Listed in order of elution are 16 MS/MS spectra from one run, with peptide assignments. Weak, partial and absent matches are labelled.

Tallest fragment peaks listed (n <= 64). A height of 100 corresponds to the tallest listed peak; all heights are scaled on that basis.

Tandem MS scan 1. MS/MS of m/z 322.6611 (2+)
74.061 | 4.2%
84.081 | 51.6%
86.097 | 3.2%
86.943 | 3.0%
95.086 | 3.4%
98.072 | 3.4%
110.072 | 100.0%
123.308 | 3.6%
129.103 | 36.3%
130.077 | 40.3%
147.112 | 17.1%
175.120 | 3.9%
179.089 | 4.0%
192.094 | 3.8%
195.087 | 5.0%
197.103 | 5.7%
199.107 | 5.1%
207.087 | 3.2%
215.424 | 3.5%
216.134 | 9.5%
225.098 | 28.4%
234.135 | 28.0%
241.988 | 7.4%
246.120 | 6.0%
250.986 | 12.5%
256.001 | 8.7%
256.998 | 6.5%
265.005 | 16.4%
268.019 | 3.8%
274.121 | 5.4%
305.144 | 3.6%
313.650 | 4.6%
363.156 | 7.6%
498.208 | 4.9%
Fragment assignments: -
Match: no reliable match

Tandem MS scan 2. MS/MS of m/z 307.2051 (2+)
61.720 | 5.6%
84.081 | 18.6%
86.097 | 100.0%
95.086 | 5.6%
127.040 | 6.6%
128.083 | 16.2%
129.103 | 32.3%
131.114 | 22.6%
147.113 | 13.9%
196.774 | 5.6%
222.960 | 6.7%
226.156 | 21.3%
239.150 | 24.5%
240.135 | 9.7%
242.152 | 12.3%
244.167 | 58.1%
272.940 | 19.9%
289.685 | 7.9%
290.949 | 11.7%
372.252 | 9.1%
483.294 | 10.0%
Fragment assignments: -
Match: unknown

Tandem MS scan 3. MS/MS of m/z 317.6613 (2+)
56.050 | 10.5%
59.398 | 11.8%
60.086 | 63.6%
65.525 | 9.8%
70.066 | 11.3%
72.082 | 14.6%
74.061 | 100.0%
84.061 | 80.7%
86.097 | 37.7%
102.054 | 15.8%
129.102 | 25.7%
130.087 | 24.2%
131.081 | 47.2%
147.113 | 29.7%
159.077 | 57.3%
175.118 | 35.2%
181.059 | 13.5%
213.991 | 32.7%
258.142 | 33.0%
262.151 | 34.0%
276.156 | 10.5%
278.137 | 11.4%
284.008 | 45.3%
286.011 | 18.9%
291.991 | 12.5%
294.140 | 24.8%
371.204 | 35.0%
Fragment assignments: -
Match: none found

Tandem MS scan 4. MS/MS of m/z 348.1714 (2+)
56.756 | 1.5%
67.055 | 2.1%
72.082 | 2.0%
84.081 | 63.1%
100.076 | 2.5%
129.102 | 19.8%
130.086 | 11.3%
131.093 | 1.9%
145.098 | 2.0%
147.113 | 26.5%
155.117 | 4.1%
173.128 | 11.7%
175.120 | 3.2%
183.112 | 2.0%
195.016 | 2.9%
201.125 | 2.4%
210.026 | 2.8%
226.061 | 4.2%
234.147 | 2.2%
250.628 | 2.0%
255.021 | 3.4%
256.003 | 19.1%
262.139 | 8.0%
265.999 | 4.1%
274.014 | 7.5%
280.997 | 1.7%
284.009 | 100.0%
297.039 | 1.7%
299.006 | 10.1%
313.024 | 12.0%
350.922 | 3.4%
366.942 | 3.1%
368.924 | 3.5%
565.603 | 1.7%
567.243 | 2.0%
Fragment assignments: -
Match: none found

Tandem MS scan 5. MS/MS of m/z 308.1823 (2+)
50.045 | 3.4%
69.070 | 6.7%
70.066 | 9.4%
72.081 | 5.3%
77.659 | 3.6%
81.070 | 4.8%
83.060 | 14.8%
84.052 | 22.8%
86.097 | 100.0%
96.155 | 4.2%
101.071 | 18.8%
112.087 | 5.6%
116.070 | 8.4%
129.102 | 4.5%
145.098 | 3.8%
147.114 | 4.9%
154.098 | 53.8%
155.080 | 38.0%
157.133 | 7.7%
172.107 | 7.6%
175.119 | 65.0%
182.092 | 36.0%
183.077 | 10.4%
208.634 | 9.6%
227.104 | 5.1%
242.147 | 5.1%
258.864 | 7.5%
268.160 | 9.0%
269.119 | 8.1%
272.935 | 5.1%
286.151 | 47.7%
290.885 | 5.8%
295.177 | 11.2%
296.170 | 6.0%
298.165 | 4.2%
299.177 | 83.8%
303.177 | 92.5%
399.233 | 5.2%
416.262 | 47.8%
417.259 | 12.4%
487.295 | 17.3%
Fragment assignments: -
Match: no confident match

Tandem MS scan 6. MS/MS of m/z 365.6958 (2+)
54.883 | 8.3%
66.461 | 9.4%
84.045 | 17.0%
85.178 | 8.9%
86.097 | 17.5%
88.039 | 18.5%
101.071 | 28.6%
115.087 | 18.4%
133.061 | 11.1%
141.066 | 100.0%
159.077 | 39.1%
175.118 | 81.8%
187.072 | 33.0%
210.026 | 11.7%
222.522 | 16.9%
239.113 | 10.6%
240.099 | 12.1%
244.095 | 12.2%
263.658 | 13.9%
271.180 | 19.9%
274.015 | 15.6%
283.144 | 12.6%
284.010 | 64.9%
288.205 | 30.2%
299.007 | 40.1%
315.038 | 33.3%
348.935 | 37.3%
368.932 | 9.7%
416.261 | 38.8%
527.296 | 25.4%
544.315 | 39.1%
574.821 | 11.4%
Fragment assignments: -
Match: unknown

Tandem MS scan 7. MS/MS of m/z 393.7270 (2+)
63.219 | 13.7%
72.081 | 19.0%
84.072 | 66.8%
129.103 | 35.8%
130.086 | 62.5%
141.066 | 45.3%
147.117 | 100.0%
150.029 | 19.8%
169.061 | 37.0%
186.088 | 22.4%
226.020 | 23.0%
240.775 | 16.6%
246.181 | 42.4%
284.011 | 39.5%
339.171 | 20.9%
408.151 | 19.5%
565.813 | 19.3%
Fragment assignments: 246.181: y2, 186.088: b2, 129.103: y1-H2O, 130.086: y1-NH3, 169.061: b2-NH3, 72.081: V immonium
Match: ANQQVVK
ID confidence: 0.45

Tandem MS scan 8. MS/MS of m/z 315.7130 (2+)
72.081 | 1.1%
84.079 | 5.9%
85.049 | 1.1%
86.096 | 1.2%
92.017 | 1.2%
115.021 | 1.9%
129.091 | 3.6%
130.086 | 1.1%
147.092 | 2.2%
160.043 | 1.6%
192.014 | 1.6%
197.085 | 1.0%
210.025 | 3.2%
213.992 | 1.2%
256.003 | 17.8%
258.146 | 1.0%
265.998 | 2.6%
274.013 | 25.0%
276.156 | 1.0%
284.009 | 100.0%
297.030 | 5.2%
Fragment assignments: -
Match: no peptide assigned

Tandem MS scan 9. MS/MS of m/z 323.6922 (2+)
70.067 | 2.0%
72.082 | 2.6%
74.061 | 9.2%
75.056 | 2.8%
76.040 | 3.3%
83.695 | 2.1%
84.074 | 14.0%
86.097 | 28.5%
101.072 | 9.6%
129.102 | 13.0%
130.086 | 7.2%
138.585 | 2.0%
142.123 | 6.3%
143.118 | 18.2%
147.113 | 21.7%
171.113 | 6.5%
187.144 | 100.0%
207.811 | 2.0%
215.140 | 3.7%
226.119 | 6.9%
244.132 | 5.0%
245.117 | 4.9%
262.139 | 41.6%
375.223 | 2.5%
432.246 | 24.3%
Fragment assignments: -
Match: none found

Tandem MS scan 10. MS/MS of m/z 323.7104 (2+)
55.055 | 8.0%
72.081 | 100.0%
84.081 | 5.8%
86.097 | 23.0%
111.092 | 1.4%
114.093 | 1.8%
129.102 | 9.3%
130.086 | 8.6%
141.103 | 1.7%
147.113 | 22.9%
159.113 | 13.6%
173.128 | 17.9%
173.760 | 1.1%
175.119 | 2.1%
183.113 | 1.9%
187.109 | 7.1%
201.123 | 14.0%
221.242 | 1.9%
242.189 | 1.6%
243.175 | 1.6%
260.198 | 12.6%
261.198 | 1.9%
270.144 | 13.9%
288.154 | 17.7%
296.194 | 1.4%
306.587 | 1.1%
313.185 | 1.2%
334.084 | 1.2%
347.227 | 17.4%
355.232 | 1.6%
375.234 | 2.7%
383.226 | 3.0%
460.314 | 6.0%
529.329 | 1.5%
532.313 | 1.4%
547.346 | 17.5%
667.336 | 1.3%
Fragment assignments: -
Match: no peptide assigned

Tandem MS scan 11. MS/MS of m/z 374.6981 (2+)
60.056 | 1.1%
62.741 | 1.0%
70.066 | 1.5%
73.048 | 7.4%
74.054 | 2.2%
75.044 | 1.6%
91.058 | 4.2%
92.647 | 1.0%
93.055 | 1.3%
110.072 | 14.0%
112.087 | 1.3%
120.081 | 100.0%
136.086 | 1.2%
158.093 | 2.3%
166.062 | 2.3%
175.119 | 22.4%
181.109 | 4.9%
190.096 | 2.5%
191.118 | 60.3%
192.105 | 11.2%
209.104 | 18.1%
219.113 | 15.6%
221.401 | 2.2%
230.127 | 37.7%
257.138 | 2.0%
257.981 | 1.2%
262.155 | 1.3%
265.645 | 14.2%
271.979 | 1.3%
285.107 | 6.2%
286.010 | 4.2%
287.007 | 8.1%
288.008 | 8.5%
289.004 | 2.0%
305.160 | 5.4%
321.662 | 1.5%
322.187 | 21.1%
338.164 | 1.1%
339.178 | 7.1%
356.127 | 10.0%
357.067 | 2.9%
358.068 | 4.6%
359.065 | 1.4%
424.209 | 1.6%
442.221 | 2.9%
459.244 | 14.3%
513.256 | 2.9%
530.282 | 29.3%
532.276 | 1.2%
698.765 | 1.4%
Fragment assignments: -
Match: not identified

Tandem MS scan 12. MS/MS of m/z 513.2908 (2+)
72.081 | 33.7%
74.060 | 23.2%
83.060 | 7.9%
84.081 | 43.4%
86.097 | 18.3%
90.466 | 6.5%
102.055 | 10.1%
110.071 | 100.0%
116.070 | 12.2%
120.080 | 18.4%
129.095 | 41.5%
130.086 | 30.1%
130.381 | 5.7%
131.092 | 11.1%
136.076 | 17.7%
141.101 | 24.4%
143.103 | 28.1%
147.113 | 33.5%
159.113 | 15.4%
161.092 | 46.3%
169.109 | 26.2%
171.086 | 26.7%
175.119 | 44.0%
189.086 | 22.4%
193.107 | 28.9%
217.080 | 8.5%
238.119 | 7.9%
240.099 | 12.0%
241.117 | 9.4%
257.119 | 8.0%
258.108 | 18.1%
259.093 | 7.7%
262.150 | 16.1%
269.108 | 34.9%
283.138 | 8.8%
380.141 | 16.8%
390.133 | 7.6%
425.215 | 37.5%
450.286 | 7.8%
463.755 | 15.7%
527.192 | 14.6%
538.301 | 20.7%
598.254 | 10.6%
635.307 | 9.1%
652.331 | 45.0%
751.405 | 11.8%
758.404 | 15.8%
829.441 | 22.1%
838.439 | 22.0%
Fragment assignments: -
Match: not identified

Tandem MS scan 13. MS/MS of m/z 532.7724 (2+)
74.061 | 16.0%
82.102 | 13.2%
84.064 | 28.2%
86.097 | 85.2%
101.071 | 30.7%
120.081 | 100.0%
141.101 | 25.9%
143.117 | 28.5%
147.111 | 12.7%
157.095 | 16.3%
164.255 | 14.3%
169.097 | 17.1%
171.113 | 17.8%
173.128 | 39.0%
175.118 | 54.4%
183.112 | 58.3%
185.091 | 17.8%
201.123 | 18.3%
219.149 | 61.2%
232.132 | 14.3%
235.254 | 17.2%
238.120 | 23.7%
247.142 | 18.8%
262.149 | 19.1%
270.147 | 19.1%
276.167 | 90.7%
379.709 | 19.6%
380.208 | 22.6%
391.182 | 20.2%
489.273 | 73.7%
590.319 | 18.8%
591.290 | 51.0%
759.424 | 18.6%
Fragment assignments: -
Match: none found

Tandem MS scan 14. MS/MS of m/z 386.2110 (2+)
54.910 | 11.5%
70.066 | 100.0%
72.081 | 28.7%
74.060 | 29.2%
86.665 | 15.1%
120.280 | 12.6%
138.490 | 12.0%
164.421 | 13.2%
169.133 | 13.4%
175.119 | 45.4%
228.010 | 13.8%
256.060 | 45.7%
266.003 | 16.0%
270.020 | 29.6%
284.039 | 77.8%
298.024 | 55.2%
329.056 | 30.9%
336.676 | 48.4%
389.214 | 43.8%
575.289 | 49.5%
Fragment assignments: -
Match: no peptide assigned

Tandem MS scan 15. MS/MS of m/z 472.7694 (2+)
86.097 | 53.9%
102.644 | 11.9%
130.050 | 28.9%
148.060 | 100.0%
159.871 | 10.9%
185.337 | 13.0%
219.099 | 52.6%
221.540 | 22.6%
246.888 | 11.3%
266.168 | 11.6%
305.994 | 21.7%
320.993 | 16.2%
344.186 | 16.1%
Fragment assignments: 148.060: y1, 219.099: y2, 130.050: y1-H2O, 86.097: L/I immonium
Match: VGLETLIAE
ID confidence: 0.65

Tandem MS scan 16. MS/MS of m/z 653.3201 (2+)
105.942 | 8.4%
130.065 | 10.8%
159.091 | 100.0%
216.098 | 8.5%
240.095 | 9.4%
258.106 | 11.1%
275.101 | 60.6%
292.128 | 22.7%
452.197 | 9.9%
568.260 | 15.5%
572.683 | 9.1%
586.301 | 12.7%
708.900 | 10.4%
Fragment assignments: 292.128: y2, 258.106: b2, 240.095: b2-H2O, 216.098: int TN, 159.091: W immonium
Match: EQTNILESVWS
ID confidence: 0.60

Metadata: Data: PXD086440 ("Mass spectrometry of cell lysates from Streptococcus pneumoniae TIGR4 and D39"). Organisms in this study: Streptococcus pneumoniae TIGR4 and Streptococcus pneumoniae D39. Digestion: trypsin. Mass spectrometer: Q Exactive HF.